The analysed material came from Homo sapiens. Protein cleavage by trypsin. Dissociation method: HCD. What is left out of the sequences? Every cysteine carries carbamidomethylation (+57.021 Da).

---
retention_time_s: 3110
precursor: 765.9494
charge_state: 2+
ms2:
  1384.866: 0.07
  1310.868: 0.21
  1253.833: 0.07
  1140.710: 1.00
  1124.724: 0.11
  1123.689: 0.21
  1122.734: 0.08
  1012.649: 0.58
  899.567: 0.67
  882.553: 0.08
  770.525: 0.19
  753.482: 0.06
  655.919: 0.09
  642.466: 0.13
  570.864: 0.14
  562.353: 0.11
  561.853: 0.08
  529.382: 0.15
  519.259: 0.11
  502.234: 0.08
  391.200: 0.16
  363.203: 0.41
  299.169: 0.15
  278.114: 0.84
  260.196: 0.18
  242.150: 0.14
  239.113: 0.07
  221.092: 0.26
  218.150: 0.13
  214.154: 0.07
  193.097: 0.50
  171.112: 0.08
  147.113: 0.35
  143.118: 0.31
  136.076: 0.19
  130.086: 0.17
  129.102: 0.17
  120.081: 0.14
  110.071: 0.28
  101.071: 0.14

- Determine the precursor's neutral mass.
  The calculation (m/z − 1.00728) × 2 returns 1529.884 Da.

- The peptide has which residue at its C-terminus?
  It is lysine (K).

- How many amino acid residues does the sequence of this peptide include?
  13 amino acid residues.

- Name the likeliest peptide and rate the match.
  GYGIQIEQIRILK
Conf.: 0.99

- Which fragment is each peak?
  y9 = 1140.710; b3 = 278.114; y7 = 899.567; y8 = 1012.649; a2 = 193.097; a4 = 363.203; y1 = 147.113; int(GI-CO) = 143.118; b2 = 221.092; y9-NH3 = 1123.689; y6 = 770.525; Imm-Y = 136.076; y2 = 260.196; y1-NH3 = 130.086; y1-H2O = 129.102; b4 = 391.200; int(GIQ) = 299.169; y4 = 529.382; int(IQ) = 242.150; y9 2+ = 570.864; Imm-Q = 101.071; y5 = 642.466; b5 = 519.259; int(GI) = 171.112; y9-H2O 2+ = 561.853; b5-NH3 = 502.234; int(IQ-CO) = 214.154

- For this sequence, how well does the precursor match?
  The theoretical value, m/z 765.9538, yields a relative error of -5.7 ppm.

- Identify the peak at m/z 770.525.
  m/z 770.525 is due to y6, that is, the last 6 residues (QIRILK), charge 1+.

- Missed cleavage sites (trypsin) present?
  Yes: after R10 (1 in all).